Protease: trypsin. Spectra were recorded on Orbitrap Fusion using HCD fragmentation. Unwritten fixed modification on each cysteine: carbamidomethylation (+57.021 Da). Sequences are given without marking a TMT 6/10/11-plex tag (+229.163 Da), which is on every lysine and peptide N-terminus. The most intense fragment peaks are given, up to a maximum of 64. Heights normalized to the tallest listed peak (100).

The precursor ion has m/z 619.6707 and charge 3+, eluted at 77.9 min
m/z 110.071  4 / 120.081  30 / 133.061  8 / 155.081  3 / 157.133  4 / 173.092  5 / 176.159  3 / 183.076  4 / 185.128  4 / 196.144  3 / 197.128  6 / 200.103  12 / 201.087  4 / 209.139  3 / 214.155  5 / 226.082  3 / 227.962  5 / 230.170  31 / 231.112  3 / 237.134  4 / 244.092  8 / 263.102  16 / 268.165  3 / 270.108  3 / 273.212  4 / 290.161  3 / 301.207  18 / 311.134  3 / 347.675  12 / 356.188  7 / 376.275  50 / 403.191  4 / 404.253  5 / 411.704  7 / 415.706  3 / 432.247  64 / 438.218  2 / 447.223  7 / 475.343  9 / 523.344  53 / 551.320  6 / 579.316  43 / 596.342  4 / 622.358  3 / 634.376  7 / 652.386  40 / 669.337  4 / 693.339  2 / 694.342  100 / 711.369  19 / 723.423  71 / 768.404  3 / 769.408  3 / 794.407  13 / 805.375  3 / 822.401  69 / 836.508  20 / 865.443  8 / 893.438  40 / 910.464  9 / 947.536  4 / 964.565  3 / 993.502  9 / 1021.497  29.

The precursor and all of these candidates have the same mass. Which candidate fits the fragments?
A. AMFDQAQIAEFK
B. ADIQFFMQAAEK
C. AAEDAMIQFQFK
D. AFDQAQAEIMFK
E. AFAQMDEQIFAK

AMFDQAQIAEFK, labeled A. Matched b and y fragment ions: 13 for A, 2 for B, 3 for C, 3 for D and 4 for E.

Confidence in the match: very high
Matched peaks:
* 694.342 = b4
* 723.423 = y4
* 822.401 = b5
* 432.247 = b2
* 523.344 = y2
* 376.275 = y1
* 579.316 = b3
* 652.386 = y3
* 893.438 = b6
* 230.170 = cleaved tag
* 120.081 = Imm-F
* 1021.497 = b7
* 836.508 = y5
* 301.207 = b1
* 263.102 = internal-FD
* 794.407 = a5
* 200.103 = internal-QA
* 993.502 = a7
* 865.443 = a6
* 244.092 = internal-DQ
* 634.376 = y3-H2O
* 551.320 = a3
* 173.092 = internal-AE-CO
* 404.253 = a2
* 185.128 = internal-IA
* 947.536 = y6-NH3
* 201.087 = internal-AE
* 183.076 = internal-AE-H2O
* 273.212 = a1
* 157.133 = internal-IA-CO
* 805.375 = b5-NH3
* 964.565 = y6